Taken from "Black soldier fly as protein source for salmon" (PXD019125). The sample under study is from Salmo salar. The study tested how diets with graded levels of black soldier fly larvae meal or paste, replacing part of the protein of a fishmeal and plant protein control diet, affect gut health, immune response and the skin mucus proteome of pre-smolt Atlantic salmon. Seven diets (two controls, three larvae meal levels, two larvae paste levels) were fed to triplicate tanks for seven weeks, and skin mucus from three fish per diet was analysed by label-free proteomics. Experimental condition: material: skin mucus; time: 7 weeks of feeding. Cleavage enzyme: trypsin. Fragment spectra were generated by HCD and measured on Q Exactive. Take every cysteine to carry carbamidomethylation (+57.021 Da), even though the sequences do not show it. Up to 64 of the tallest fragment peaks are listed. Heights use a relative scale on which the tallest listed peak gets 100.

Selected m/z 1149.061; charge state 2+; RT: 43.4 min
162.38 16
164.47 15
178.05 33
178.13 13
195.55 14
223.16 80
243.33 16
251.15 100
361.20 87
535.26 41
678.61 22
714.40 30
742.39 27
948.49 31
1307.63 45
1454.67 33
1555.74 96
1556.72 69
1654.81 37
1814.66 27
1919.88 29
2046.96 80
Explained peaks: 361.20 = y2 +WR | 535.26 = y4 +SS | 948.49 = y9 | 1307.63 = y12 +CQA | 1454.67 = y13 +F | 1555.74 = y14 +T | 1654.81 = y15 +V | 2046.96 = y18 +QTY | 251.15 = b2 +HL | 742.39 = b6 | 1919.88 = b18-NH3 | 223.16 = a2
Match: HLQTYVTFCQASGGLVSSWR (prob. 0.90)
Modified residues: only the fixed ones | Chemical formula: C102H153N29O30S | Calculated mass: 2296.1059 Da | Matched intensity: 73%